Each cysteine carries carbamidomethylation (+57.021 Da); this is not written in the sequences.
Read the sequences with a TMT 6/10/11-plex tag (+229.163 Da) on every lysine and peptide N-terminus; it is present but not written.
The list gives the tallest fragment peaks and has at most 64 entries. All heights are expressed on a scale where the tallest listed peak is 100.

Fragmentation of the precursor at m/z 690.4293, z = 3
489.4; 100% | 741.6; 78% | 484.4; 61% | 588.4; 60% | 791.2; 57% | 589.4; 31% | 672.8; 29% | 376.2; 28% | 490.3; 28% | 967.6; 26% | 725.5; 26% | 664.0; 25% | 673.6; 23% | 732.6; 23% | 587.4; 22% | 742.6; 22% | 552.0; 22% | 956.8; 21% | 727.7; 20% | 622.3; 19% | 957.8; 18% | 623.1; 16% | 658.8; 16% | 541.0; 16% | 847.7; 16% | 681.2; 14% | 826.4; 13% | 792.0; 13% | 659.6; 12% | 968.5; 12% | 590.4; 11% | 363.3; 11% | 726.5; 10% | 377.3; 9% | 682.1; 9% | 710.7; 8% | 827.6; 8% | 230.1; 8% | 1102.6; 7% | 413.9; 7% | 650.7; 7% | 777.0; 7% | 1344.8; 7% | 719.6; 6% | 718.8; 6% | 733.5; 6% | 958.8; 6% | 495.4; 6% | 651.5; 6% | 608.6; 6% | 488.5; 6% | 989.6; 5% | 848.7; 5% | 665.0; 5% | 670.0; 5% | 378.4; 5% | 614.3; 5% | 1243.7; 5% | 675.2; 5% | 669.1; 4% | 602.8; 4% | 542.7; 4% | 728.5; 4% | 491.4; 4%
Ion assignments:
363.3 → y4^2
376.2 → y1
377.3 → y1 iso1
413.9 → y5^2
484.4 → b5^2
489.4 → y2
490.3 → y2 iso1
495.4 → y6^2
541.0 → b6^2
552.0 → y7^2
587.4 → b1
588.4 → y3
589.4 → y3 iso1
622.3 → b7^2
664.0 → b8-18^2
672.8 → b8^2
725.5 → y4
726.5 → y4 iso1
732.6 → b9-18^2
741.6 → b9^2
791.2 → b10^2
826.4 → y5
827.6 → y5 iso1
847.7 → b11^2
967.6 → b5
968.5 → b5 iso1
989.6 → y6
1102.6 → y7
1243.7 → b7
1344.8 → b8
Putative IDs:
1) KPAPDIYTHVLK: 99%
Mods: only the fixed ones
Chemical formula: C89[13C]12H164N19[15N]3O23
Theoretical neutral mass: 2068.2653 Da
Explained intensity: 71%
Bonds covered: 8 of 11
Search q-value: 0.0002
Protein: HAD-superfamily hydrolase subfamily IA, variant 3 (Synpcc7942_1885, Q31M04)
Residues: 159-170

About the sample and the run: This one is from Synechococcus elongatus PCC 7942 = FACHB-805. Sample details: strain: PCC 7942; time: dusk; extract: insoluble pellet fraction. Digest: trypsin. Mass spectrometer Orbitrap Fusion Lumos, fragmentation CID. Fragment tolerance: 0.5 m/z.